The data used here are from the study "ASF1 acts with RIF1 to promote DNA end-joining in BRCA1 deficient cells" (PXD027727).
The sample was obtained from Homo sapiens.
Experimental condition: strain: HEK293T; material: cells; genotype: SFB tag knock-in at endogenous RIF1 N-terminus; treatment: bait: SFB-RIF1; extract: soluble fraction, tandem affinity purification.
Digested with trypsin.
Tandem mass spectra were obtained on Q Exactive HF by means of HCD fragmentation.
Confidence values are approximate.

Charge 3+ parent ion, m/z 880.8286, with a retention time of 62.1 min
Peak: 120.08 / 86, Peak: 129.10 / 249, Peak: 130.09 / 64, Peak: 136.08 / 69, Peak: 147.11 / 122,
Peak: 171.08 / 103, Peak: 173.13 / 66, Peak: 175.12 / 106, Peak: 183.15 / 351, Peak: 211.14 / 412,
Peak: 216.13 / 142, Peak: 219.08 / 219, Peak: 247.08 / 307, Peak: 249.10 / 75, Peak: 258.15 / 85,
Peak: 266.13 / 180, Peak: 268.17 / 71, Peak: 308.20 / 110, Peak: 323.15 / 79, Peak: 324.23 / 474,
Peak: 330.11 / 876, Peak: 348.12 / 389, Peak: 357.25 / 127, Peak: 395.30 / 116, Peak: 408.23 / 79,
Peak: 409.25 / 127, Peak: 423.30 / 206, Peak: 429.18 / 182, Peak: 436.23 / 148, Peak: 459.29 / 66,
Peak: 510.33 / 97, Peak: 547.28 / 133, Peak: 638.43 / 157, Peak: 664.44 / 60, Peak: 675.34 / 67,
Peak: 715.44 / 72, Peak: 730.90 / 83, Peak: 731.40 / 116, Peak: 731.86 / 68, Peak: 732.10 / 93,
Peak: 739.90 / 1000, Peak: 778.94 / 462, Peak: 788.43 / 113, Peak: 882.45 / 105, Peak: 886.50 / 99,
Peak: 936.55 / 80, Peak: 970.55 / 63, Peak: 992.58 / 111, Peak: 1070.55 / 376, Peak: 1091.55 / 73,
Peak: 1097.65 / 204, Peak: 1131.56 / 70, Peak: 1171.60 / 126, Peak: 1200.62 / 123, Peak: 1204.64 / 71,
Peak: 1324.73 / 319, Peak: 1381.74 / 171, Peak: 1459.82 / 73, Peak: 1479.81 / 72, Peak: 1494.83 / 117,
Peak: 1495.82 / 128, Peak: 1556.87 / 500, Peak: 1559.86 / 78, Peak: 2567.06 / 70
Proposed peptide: DMTVPILVSKPPVFTGKDKTEPIK
Probability correct: 0.90
Modifications: none | Bond coverage: 10 of 23 | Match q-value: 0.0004 | Species: Homo sapiens | Neutral mass: 2639.464 Da | Residues the ladder does not order: D1-M2, P5-I6, L7-V8, S9-K10, P12-D18, K19-E21, P22-I23
Matched peaks: b3-H2O 330.11, y14 1556.87, internal PIL 324.23, y14²⁺ 778.94, b3 348.12, b2 247.08, y1-H2O 129.10, a2 219.08, internal VPIL 423.30, y20²⁺ 1097.65, b4-H2O 429.18, internal PILVSK 638.43, y3 357.25, y1 147.11, y18²⁺ 992.58, y16²⁺ 886.50, internal PILVS 510.33, F immonium 120.08, y13 1459.82, y6 715.44, y1-NH3 130.09